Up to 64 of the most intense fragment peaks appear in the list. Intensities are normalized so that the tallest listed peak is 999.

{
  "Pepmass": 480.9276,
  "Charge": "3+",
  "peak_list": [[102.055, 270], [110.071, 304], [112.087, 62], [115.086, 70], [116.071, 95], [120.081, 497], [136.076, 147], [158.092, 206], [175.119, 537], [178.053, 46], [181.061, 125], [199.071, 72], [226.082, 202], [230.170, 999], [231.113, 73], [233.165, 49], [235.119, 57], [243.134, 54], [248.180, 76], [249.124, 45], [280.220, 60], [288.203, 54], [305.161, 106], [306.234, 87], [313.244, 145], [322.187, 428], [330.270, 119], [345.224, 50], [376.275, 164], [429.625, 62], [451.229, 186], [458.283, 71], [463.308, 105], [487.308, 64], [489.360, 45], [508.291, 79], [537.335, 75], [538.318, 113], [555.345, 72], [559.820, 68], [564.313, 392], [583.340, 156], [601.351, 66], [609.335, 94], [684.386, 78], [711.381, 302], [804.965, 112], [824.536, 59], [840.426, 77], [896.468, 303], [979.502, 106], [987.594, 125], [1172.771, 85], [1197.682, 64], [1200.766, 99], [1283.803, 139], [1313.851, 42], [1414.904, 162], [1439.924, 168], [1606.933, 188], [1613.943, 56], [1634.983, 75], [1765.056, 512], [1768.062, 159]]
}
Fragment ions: 175.12 is y1+ +R, 322.19 is y2+ +F, 451.23 is y3+ +E, 564.31 is y4+ +L, 711.38 is y5+ +F, 840.43 is y6+ +E, 1197.68 is y7+ +K(+229.16), 601.35 is b3+ +ENK(+229.16), 158.09 is y1-NH3+, 305.16 is y2-NH3+, 226.08 is b2-H2O+, 583.34 is b3-H2O+, 102.06 is a1+, 112.09 is Imm-R-NH3, 120.08 is Imm-F, 230.17 is whole tag
Best match: ENK(+229.16)EFLEFR [99%]
Calculated mass: 1439.7612 Da; Mass error: -0.1 ppm; Backbone bonds with an ion: 7 of 8

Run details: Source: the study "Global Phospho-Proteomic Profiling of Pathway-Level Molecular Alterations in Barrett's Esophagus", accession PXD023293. Sample source (organism): Homo sapiens. The sample: material: esophageal biopsy; multiplexed: Barrett's esophagus, paired adjacent normal and non-Barrett's control biopsies. For digestion, trypsin was used. Acquisition was done on Q Exactive HF-X. These are deconvoluted peaks, so an ion of higher charge, the precursor included, can appear at its 1+ m/z.